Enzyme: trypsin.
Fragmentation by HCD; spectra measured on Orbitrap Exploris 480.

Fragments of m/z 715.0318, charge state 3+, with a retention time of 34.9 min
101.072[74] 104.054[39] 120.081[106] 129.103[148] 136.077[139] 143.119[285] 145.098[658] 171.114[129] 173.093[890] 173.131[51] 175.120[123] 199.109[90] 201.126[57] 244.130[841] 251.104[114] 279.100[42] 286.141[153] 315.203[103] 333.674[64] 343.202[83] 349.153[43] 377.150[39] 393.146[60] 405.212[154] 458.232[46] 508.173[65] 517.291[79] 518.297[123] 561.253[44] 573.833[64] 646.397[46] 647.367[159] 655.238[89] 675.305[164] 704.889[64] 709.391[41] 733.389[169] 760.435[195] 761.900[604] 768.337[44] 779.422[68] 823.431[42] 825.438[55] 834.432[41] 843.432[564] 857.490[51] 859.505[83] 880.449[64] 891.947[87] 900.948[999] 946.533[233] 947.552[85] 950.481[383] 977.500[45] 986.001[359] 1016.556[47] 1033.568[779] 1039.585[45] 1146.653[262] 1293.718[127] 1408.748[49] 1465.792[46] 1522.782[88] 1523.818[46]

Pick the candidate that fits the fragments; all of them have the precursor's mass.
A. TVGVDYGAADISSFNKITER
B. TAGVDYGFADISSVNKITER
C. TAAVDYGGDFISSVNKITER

C (TAAVDYGGDFISSVNKITER).

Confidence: 0.99
Matched peaks: y16 2+ 900.948, b2 173.093, b3 244.130, y9 1033.568, a2 145.098, y14 2+ 761.900, y15 2+ 843.432, y17 2+ 950.481, y18 2+ 986.001, internal AV-CO 143.119, y10 1146.653, y8 946.533, y6 760.435, y13 2+ 733.389, y11 2+ 647.367, y3 405.212, internal AVD 286.141, imm Y 136.077, internal AV 171.114, y11 1293.718, y1 175.120, y4 518.297, internal DY-CO 251.104, imm F 120.081, a4 315.203, y14 1522.782, y16-H2O 2+ 891.947, y7 859.505, b4 343.202, y9 2+ 517.291, y10 2+ 573.833, internal DYGG 393.146, internal IS 201.126, internal IS-CO 173.131, y12 1408.748, b5 458.232, y5 646.397, internal DY 279.100, y15-H2O 2+ 834.432, internal GGDF 377.150